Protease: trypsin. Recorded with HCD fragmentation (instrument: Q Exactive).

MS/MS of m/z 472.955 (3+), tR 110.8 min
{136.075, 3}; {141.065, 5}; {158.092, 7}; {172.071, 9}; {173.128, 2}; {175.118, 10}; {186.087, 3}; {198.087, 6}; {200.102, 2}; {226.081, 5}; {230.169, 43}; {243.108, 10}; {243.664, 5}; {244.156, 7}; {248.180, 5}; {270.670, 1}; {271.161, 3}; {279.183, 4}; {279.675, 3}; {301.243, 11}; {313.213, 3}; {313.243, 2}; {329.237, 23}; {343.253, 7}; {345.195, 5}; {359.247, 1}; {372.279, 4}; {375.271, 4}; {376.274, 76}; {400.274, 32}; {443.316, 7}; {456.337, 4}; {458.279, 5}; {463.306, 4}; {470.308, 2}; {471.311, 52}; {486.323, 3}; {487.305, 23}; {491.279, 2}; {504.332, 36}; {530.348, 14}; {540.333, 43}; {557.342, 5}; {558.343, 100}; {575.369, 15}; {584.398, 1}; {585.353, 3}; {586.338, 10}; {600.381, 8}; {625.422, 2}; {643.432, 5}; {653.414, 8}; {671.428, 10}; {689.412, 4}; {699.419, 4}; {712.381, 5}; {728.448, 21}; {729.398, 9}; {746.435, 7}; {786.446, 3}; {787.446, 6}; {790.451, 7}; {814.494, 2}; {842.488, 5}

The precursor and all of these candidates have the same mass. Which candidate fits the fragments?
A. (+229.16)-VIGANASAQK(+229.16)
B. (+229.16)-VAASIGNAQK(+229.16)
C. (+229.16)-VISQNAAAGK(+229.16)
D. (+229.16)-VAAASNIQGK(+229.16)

The peptide is (+229.16)-VAASIGNAQK(+229.16) (B).

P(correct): 0.90
Ion assignments:
ion	m/z
internal-NA-CO	158.092
internal-GN	172.071
internal-NA	186.087
internal-AQ	200.102
tag ion	230.169
internal-GNA	243.108
y_2-NH3++	244.156
y_3-NH3++	279.675
a_1+	301.243
b_1+	329.237
y_1-NH3+	359.247
a_2+	372.279
y_1+	376.274
b_2+	400.274
a_3+	443.316
b_3+	471.311
y_2-H2O+	486.323
y_2-NH3+	487.305
y_2+	504.332
a_4+	530.348
b_4-H2O+	540.333
b_4+	558.343
y_3+	575.369
a_5+	643.432
b_5-H2O+	653.414
b_5+	671.428
y_4+	689.412
b_6+	728.448
y_5+	746.435
a_7+	814.494
b_7+	842.488